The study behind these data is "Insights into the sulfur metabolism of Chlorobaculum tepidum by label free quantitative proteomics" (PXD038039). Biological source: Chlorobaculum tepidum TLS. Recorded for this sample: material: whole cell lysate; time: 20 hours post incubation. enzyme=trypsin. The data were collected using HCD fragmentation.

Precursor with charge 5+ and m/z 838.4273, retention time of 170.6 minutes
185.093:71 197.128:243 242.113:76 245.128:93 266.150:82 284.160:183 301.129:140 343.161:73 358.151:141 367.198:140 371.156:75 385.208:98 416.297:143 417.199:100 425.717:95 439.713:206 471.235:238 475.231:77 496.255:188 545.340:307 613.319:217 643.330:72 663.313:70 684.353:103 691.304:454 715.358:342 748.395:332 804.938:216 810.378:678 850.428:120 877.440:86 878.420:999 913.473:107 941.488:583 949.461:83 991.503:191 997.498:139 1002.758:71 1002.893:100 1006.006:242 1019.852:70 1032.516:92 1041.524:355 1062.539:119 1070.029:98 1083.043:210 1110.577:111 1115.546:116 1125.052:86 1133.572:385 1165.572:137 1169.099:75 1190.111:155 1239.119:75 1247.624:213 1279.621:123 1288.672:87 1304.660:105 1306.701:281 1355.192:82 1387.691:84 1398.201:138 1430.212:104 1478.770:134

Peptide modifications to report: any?
Yes. On the peptide: oxidation on M19.

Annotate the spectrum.
PV internal 197.128 | PF internal 245.128 | PVS-H2O internal 266.150 | PVS internal 284.160 | b2 301.129 | b3 358.151 | PVST internal 385.208 | y3 416.297 | STID internal 417.199 | b7^2+ 439.713 | b4 471.235 | b8^2+ 496.255 | y4 545.340 | PVSTID internal 613.319 | y10^2+ 643.330 | b6 715.358 | y12^2+ 748.395 | y13^2+ 804.938 | a7 850.428 | b7 878.420 | y16^2+ 941.488 | b8 991.503 | y17-NH3^2+ 997.498 | y17^2+ 1006.006 | y18-H2O^2+ 1032.516 | y18^2+ 1041.524 | b9 1062.539 | b10 1133.572 | y20^2+ 1165.572 | y22-CH4SO^2+ 1247.624 | y22^2+ 1279.621 | y25-CH4SO^2+ 1398.201 | y25^2+ 1430.212 | y12-NH3 1478.770

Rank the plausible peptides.
YHGLPFYIAAPVSTIDITM(+15.99)AEGSEIPIEERNPDELRK
How sure: near certain, 99%

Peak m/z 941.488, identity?
m/z 941.488, ion y16^2+, the last 16 residues (GSEIPIEERNPDELRK), charge 2+.

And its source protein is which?
Methylthioribose-1-phosphate isomerase (mtnA, Q8KBH1), residues 268 to 304.